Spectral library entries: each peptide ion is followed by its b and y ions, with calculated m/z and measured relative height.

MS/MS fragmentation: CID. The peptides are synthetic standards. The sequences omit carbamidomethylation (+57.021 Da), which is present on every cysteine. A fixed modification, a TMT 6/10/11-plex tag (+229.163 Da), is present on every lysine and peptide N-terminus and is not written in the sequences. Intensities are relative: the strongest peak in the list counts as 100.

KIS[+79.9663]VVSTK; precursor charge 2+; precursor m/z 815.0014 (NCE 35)
> 332.216 2 "y4++"
> 376.276 98 "y1"
> 477.323 29 "y2"
> 483.793 3 "b4++"
> 521.791 5 "y7++"
> 533.327 3 "b5++"
> 564.355 72 "y3"
> 587.428 62 "b1"
> 627.367 100 "b7++"
> 663.424 51 "y4"
> 700.512 58 "b2"
> 762.492 82 "y5"
> 867.510 3 "b3"
> 929.491 18 "y6"
> 966.579 9 "b4"
> 1042.575 13 "y7"
> 1065.647 39 "b5"
> 1253.727 3 "b7"

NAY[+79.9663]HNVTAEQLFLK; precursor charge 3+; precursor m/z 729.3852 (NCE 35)
> 344.213 1 "b1"
> 375.260 2 "y4++"
> 376.276 35 "y1"
> 398.173 3 "b4++"
> 415.250 1 "b2"
> 455.195 21 "b5++"
> 489.360 40 "y2"
> 504.729 20 "b6++"
> 539.329 1 "y7++"
> 555.253 9 "b7++"
> 589.853 2 "y8++"
> 590.771 10 "b8++"
> 636.428 70 "y3"
> 639.387 2 "y9++"
> 655.292 20 "b9++"
> 658.280 6 "b3"
> 696.408 4 "y10++"
> 719.322 43 "b10++"
> 749.512 24 "y4"
> 764.938 1 "y11++"
> 775.864 100 "b11++"
> 795.339 5 "b4"
> 849.398 31 "b12++"
> 877.571 12 "y5"
> 905.940 40 "b13++"
> 909.382 2 "b5"
> 1006.613 12 "y6"
> 1008.450 8 "b6"
> 1077.651 6 "y7"
> 1109.498 2 "b7"
> 1178.698 7 "y8"
> 1180.535 3 "b8"
> 1309.578 2 "b9"

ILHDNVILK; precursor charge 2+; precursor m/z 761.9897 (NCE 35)
> 343.254 57 "b1"
> 376.276 43 "y1"
> 411.737 5 "b5++"
> 456.338 46 "b2"
> 461.271 5 "b6++"
> 465.795 2 "y6++"
> 489.360 45 "y2"
> 517.813 2 "b7++"
> 534.324 7 "y7++"
> 590.866 9 "y8++"
> 593.397 22 "b3"
> 602.444 46 "y3"
> 701.512 15 "y4"
> 708.424 100 "b4"
> 815.555 95 "y5"
> 822.467 17 "b5"
> 921.536 32 "b6"
> 930.582 44 "y6"
> 1034.620 31 "b7"
> 1067.641 63 "y7"
> 1147.704 25 "b8"
> 1180.725 46 "y8"

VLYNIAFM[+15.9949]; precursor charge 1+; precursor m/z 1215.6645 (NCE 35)
> 442.323 9 "b2"
> 605.386 17 "b3"
> 719.429 41 "b4"
> 774.349 2 "y6"
> 832.513 74 "b5"
> 887.433 5 "y7"
> 903.550 85 "b6"
> 1050.619 100 "b7"

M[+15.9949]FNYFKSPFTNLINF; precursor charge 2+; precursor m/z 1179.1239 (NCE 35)
> 377.206 1 "b1"
> 524.274 2 "b2"
> 638.317 2 "b3"
> 696.873 3 "b7++"
> 705.403 1 "y10++"
> 801.380 3 "b4"
> 818.934 6 "b9++"
> 860.469 2 "y12++"
> 869.457 4 "b10++"
> 917.490 2 "y13++"
> 926.479 22 "b11++"
> 948.449 7 "b5"
> 965.509 9 "y8"
> 983.021 36 "b12++"
> 991.025 2 "y14++"
> 1039.563 100 "b13++"
> 1052.541 9 "y9"
> 1096.584 73 "b14++"
> 1305.707 12 "b6"
> 1392.739 14 "b7"
> 1409.799 8 "y10"
> 1489.791 1 "b8"
> 1556.867 4 "y11"
> 1636.860 4 "b9"
> 1719.931 2 "y12"
> 1737.907 3 "b10"
> 1833.974 2 "y13"
> 1965.034 1 "b12"
> 1981.042 2 "y14"

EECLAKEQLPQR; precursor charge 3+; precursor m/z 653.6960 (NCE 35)
> 303.178 1 "y2"
> 359.213 13 "b1"
> 400.230 27 "y3"
> 488.255 19 "b2"
> 513.314 10 "y4"
> 564.340 13 "y7++"
> 595.336 45 "b6++"
> 599.859 12 "y8++"
> 641.373 34 "y5"
> 659.857 39 "b7++"
> 723.887 93 "b8++"
> 736.416 37 "y10++"
> 761.370 8 "b4"
> 770.416 11 "y6"
> 780.429 100 "b9++"
> 800.938 33 "y11++"
> 828.955 6 "b10++"
> 832.407 11 "b5"
> 892.984 83 "b11++"
> 1127.673 2 "y7"
> 1198.711 2 "y8"
> 1318.708 1 "b7"
> 1559.850 2 "b9"